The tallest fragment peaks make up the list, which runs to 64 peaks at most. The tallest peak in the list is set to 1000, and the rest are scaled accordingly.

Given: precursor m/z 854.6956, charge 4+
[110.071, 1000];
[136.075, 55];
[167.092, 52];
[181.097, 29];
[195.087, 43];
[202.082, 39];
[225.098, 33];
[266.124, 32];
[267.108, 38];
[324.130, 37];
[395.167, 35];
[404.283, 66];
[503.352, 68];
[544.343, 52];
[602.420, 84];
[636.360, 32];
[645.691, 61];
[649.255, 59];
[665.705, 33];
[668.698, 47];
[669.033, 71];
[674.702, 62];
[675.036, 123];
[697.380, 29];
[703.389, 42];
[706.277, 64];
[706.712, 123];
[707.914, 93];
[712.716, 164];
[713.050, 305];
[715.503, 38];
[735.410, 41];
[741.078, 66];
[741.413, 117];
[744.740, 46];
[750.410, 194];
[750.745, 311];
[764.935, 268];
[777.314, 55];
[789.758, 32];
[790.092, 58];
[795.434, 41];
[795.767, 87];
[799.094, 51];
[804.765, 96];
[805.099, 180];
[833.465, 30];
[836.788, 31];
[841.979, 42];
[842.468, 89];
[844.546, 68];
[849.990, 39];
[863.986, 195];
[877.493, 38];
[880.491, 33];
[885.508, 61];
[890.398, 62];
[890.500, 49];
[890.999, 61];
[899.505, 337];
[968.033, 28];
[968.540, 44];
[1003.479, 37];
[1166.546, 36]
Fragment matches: y_5 649.255, y_6 +G 706.277, y_7 +A 777.314, y_8 +L 890.398, y_9 +I 1003.479, y_10 +Y 1166.546, b_1 +[TMTpro]-V 404.283, b_2 +V 503.352, b_3 +V 602.420, b_4 +L 715.503, b_5 +E 844.546, b_7 2+ +SR 544.343, b_10 2+ +PTE 707.914, b_11 2+ +N 764.935, b_13 2+ +PT 863.986, b_14 2+ +A 899.505, b_15 2+ +H 968.033, b_15 3+ 645.691, b_16 3+ +S 674.702, b_17 3+ +N 712.716, b_18 3+ +L 750.410, b_19 3+ +Y 804.765, b_20 3+ +I 842.468, b_14-H2O 2+ 890.500, GH-CO internal 167.092, GH internal 195.087, SN internal 202.082, HS internal 225.098, AGH internal 266.124, HE internal 267.108, GHE internal 324.130, AGHE internal 395.167, immonium H 110.071, immonium Y 136.075, b_16 3+ isotope 675.036, b_17 3+ isotope 713.050, b_18 3+ isotope 750.745, b_19 3+ isotope 805.099, b_14-H2O 2+ isotope 890.999, b_15 2+ isotope 968.540
Proposed peptide: [TMTpro]-VVVLESRPTENPTAHSNLYILAGHENSY with an M+1 precursor (85%) / [TMTpro]-VVVLESRPTENPTAHSN[Deamidated]LYILAGHENSY (5%)
A deamidated peptide is hard to tell from a heavier isotope of the unmodified one.
Modified residues: a TMTpro tag on the N-terminus
Elemental formula: C145[13C]7H237N39[15N]2O48
Monoisotopic mass: 3413.7540 Da
Intensity explained: 79%
Protein: Mitogen-activated protein kinase kinase kinase kinase 5 (MAP4K5, Q9Y4K4)
Protein positions: 819-846
Taxon: Homo sapiens
Order not shown by the fragments: S6-R7, P8-E10, P12-T13, H24-Y28

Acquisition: Sample source (organism): Homo sapiens. Conditions of this sample: material: cells. The peptides come from proteins digested with trypsin. Peptide fragmentation: HCD.